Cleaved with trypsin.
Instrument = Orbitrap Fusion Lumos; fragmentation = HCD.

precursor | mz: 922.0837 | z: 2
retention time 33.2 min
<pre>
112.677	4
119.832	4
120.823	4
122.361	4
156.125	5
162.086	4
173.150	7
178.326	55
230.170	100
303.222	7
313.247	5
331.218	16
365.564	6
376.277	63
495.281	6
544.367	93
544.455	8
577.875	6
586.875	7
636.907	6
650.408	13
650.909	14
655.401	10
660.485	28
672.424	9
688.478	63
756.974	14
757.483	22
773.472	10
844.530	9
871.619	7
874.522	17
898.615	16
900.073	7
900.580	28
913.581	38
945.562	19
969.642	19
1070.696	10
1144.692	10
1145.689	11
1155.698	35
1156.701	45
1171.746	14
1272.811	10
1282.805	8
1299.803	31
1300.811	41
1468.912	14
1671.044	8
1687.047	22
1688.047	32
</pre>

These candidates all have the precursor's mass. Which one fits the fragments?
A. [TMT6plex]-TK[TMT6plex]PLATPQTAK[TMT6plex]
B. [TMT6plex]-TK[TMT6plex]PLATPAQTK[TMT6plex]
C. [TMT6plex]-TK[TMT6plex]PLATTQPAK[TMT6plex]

Pick C, [TMT6plex]-TK[TMT6plex]PLATTQPAK[TMT6plex]. The counts of b and y ions that match are 11 for A, 11 for B and 16 for C.

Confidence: 99%
Assignments:
230.170 cleaved tag
303.222 a1+
331.218 b1+
376.277 y1+
544.367 y3+
650.408 b8++
650.909 b8++ 13C
655.401 y4-NH3+
660.485 a2+
672.424 y4+
688.478 b2+
756.974 y10++
773.472 y5+
874.522 y6+
898.615 b4+
913.581 prec-NH3++
945.562 y7+
969.642 b5+
1070.696 b6+
1155.698 y9+
1156.701 y9+ 13C
1171.746 b7+
1299.803 b8+
1300.811 b8+ 13C